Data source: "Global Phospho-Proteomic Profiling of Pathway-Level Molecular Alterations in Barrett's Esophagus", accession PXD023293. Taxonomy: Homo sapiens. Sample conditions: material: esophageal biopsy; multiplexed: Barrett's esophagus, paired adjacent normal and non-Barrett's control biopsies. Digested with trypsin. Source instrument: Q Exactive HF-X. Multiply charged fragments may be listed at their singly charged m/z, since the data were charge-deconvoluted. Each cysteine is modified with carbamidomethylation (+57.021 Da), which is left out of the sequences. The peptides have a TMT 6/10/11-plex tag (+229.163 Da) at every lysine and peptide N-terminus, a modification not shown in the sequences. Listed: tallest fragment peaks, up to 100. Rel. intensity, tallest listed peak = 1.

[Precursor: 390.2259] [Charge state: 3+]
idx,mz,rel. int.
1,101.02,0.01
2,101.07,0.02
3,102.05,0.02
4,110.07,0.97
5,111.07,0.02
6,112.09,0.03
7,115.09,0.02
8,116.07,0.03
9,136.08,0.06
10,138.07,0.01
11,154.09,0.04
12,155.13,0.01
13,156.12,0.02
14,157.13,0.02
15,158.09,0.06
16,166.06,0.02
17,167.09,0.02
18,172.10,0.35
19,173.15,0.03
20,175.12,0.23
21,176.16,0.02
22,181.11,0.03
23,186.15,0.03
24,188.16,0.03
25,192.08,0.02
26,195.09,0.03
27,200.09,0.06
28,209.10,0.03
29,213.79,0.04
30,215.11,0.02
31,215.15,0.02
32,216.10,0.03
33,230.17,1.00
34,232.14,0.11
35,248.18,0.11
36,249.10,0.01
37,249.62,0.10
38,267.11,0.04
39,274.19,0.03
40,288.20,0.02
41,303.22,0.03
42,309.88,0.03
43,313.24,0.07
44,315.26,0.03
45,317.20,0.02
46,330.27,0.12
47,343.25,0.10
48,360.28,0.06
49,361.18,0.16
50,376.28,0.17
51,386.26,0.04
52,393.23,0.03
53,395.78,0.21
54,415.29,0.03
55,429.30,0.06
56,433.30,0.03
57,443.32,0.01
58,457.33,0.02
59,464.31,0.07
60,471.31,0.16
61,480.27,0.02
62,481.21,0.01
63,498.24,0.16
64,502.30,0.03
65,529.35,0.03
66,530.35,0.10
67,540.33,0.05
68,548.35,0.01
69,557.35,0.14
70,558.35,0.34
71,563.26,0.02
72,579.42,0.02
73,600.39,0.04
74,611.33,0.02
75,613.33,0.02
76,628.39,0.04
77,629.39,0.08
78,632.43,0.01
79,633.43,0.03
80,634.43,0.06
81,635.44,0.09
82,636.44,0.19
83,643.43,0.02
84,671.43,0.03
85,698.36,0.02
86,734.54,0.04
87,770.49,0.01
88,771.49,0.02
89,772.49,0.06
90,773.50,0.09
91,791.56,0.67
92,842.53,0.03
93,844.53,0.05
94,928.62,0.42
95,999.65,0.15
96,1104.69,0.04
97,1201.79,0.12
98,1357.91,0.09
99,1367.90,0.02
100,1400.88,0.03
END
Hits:
1) LQSLHEGR, 0.99
Modifications: only the fixed ones; Species: Homo sapiens; Measured neutral mass: 1167.656 Da; Residues whose order the peaks leave open: none
Fragment annotation:
mz,ion
175.12,y1
232.14,y2
361.18,y3
498.24,y4
249.62,y4²⁺
611.33,y5
698.36,y6
343.25,b1
471.31,b2
558.35,b3
671.43,b4
158.09,y1-NH3
215.11,y2-NH3
481.21,y4-NH3
540.33,b3-H2O
315.26,a1
443.32,a2
530.35,a3
643.43,a4
101.07,immonium Q
102.05,immonium E
110.07,immonium H
112.09,immonium R-NH3
230.17,whole tag